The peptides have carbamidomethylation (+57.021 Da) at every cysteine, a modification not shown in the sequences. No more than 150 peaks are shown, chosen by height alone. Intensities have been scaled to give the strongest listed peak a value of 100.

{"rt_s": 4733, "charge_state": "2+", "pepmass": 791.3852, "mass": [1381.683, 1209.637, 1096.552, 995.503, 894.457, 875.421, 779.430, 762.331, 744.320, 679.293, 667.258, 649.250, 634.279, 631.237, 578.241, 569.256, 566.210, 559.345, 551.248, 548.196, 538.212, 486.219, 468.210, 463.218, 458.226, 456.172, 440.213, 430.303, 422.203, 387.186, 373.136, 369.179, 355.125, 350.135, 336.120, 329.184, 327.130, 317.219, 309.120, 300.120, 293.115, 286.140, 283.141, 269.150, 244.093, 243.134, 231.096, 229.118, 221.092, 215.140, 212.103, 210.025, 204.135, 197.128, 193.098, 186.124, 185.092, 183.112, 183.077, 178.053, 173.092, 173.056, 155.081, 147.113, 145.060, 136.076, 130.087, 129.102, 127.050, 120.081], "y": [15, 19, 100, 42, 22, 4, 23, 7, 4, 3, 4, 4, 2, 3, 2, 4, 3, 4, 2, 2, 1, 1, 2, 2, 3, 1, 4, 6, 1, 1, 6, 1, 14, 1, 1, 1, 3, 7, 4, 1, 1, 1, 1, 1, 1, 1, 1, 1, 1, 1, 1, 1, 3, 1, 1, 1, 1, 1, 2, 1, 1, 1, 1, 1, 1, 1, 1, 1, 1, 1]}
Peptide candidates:
  EAGN(+0.98)ITTDGYEILGK: 95%
Calculated mass: 1580.7570 Da | Intensity explained: 83% | Protein match: Collagen alpha-1(XII) chain (COL12A1, Q99715) | Order not shown by the fragments: E1-A2, G3-N4, G9-Y10
Assignments: y10 (1096.552), y9 (995.503), y7 (779.430), y8 (894.457), y11 (1209.637), y13 (1381.683), b4-H2O (355.125), y3 (317.219), y4 (430.303), b4 (373.136), y5 (559.345), b6-H2O (569.256), a5 (458.226), y2 (204.135), b2-H2O (183.077), b5-H2O (468.210), internal GYEI (463.218), a2 (173.092), b5 (486.219), internal AGN(+0.98) (244.093), internal GYE (350.135), internal GN(+0.98)IT (387.186), internal IT (215.140), internal GN(+0.98)I (286.140), y1 (147.113), internal GN(+0.98) (173.056), internal DGY (336.120), y1-H2O (129.102), y2-H2O (186.124), internal EI (243.134), internal GY (221.092), internal N(+0.98)I (229.118), Imm-Y (136.076), y1-NH3 (130.087), internal YE (293.115), internal IT-H2O (197.128), internal GY-CO (193.098), internal GN(+0.98)-CO (145.060)

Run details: This one is from Homo sapiens. The sample: clinical group: ovarian cancer metastasis; extract: ECM enrichment, urea solubilization, trypsin digest. Digestion was done with trypsin. Instrument for these spectra: Q Exactive.